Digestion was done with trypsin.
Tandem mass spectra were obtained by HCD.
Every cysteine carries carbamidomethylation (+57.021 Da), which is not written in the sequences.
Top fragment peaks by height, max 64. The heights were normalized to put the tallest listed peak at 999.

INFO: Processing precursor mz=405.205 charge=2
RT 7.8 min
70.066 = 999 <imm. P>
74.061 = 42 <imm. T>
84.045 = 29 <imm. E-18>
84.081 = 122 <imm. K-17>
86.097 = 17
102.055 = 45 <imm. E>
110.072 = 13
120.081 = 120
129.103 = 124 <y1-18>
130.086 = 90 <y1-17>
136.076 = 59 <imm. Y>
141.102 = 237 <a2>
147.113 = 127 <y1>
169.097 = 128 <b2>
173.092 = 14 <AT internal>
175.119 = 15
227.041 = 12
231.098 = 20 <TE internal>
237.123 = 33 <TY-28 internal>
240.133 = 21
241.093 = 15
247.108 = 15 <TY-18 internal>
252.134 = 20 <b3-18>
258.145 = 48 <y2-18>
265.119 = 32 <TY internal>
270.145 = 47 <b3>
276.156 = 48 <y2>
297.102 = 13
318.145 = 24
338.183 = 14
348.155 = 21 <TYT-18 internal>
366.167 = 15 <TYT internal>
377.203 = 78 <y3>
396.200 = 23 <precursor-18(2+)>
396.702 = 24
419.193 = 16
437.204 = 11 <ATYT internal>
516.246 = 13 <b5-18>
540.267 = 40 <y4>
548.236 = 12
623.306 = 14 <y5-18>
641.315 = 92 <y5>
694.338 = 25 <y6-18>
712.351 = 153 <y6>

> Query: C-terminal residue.
K (lysine).

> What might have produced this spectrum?
- PATYTEK, probability 99%

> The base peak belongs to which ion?
The peak at m/z 70.066 is assigned to imm. P, which represents the immonium ion of proline.

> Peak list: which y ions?
y1, y2, y3, y4, y5 and y6.